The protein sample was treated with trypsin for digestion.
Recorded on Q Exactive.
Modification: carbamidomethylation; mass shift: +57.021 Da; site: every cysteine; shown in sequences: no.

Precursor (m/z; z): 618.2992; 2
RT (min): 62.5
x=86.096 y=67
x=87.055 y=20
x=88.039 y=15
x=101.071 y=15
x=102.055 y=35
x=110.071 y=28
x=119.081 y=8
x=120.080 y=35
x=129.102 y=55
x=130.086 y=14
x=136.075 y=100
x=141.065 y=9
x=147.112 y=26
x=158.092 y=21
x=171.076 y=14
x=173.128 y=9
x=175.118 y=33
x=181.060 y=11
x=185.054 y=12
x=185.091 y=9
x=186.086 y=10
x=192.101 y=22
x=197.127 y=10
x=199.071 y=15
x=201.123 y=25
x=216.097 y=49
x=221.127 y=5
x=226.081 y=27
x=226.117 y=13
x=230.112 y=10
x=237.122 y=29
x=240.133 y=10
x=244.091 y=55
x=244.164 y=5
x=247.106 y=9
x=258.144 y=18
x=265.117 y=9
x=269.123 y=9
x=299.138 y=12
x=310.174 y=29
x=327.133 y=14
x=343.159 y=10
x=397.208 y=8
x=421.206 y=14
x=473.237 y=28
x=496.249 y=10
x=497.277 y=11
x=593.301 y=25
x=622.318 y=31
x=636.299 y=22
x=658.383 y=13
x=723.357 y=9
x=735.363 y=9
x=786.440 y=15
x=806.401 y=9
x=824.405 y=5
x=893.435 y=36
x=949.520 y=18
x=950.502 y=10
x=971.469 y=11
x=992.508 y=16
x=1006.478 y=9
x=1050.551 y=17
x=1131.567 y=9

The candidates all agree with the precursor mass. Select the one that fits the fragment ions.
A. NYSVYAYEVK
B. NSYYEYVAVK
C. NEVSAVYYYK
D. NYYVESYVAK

Candidate C, NEVSAVYYYK.

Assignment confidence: 99%
What each peak is: 87.055: a1+, 102.055: E immonium, 129.102: y1-H2O+, 130.086: y1-NH3+, 136.075: Y immonium, 147.112: y1+, 216.097: a2+, 226.081: b2-H2O+, 240.133: int VSA-H2O, 244.091: b2+, 258.144: int VSA, 310.174: y2+, 343.159: b3+, 421.206: int SAVY, 473.237: y3+, 636.299: y4+, 735.363: y5+, 806.401: y6+, 893.435: y7+, 992.508: y8+